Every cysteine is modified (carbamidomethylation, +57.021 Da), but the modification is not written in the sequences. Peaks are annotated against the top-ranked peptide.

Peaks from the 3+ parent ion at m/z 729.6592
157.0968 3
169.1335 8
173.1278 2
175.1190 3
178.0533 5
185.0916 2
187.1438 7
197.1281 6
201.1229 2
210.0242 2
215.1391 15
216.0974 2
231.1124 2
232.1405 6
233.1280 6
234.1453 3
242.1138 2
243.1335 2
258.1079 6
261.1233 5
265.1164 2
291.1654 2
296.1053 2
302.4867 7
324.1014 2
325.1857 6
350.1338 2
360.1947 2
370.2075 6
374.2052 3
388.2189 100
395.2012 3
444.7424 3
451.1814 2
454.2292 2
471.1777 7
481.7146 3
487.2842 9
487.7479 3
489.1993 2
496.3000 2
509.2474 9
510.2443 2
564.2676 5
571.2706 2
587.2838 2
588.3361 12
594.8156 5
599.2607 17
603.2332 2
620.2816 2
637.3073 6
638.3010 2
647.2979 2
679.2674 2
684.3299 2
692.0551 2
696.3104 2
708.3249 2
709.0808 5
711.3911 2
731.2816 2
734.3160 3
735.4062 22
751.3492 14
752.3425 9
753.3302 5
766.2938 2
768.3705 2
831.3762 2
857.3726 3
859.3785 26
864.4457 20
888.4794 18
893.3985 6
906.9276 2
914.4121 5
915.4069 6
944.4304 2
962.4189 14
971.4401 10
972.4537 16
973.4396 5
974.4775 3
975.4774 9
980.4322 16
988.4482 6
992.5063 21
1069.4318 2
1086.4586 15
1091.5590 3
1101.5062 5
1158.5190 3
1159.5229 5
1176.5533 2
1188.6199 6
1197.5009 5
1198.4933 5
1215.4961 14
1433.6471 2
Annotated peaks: 175.1190 -> y1 +R | 232.1405 -> y2 +G | 395.2012 -> y3 +Y | 509.2474 -> y4 +N | 637.3073 -> y5 +Q | 751.3492 -> y6 +N | 914.4121 -> y7 +Y | 971.4401 -> y8 +G | 1086.4586 -> y9 +N(deam) | 1215.4961 -> y10 +E | 599.2607 -> b4 | 696.3104 -> b5 +P | 859.3785 -> b6 +Y | 972.4537 -> b7 +L | 1101.5062 -> b8 +E | 620.2816 -> y5-NH3 | 734.3160 -> y6-NH3 | 1069.4318 -> y9-NH3 | 1197.5009 -> y10-H2O | 1198.4933 -> y10-NH3 | 571.2706 -> a4 | 374.2052 -> int. PYL
Match: KCYFPYLEN(deam)GYNQNYGR, 90%
Mods: deamidation on N9 | Elemental formula: C99H135N25O30S | Theoretical neutral mass: 2185.9527 Da | Precursor error: +1.4 ppm | Bonds covered: 13 of 16

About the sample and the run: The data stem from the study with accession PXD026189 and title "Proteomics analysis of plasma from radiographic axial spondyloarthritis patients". Origin (species): Homo sapiens. Sample conditions: material: depleted plasma; treatment: adalimumab; clinical group: axial spondyloarthritis, responder. The protease used was trypsin. The measurements were made on Q Exactive HF.